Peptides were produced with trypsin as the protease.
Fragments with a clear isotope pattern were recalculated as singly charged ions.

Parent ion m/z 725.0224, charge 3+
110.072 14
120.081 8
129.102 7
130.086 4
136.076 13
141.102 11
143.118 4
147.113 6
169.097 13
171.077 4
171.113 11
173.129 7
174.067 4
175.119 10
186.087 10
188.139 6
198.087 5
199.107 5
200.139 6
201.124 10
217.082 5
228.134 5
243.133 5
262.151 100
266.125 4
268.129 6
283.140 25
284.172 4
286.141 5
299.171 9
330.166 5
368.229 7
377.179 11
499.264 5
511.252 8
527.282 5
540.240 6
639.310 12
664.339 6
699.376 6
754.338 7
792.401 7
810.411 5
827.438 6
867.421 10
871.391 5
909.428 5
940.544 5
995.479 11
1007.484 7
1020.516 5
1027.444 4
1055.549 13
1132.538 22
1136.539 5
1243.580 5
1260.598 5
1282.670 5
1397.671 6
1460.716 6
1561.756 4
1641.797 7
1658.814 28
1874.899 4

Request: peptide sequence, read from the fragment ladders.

In neutral form, the 3+ precursor at m/z 725.0224 has a mass of 2172.045 Da.

y fragments, read from the C-terminus, starting with one water and one proton (19.018):
y1 175.119: +156.101 = R
y2 262.151: +87.032 = S
y3 377.179: +115.028 = D
y4 540.240: +163.061 = Y
y5 639.310: +99.070 = V
y6 754.338: +115.028 = D
y7 867.421: +113.083 = L/I
y8 995.479: +128.058 = Q
y9 1132.538: +137.059 = H
y10 1260.598: +128.060 = Q
y12 1460.716: +200.118 = a mass that would fit L/I + S, or T + V
y13 1561.756: +101.040 = T
y14 1658.814: +97.058 = P
y16 1874.899: +216.085 = a mass that would fit D + T, or E + S
Last y ion to whole peptide (MH+): 298.15 = a gap, not read here

For the b series, read from the N-terminus and start from a proton (1.007):
b2 171.113: +170.106 = a mass that would fit A + V, or G + L/I
b3 299.171: +128.058 = Q

What the steps support is (170.106 Da)Q(216.085 Da)PT(200.118 Da)QHQLDVYDSR; they leave the rest open. L is written for L/I.

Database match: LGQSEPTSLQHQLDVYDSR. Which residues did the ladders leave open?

170.106 Da is LG, whose residues add up to 170.106.
216.085 Da is SE, whose residues add up to 216.075.
200.118 Da is SL, whose residues add up to 200.116.
Its calculated mass is 2172.045 Da, and the precursor gives 2172.045.

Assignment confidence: confident
Assigned peaks:
- 262.151: y2
- 1658.814: y14
- 1132.538: y9
- 110.072: immonium H
- 136.076: immonium Y
- 639.310: y5
- 377.179: y3
- 171.113: b2
- 995.479: y8
- 186.087: GQ internal
- 175.119: y1
- 867.421: y7
- 201.124: SL internal
- 299.171: b3
- 754.338: y6
- 1641.797: y14-NH3
- 173.129: SL-CO internal
- 1460.716: y12
- 540.240: y4
- 268.129: PTS-H2O internal
- 664.339: PTSLQH internal
- 217.082: SE internal
- 1260.598: y10
- 1243.580: y10-NH3
- 527.282: PTSLQ internal
- 199.107: PT internal
- 286.141: PTS internal
- 1561.756: y13
- 1874.899: y16
- 143.118: a2
- 266.125: QH internal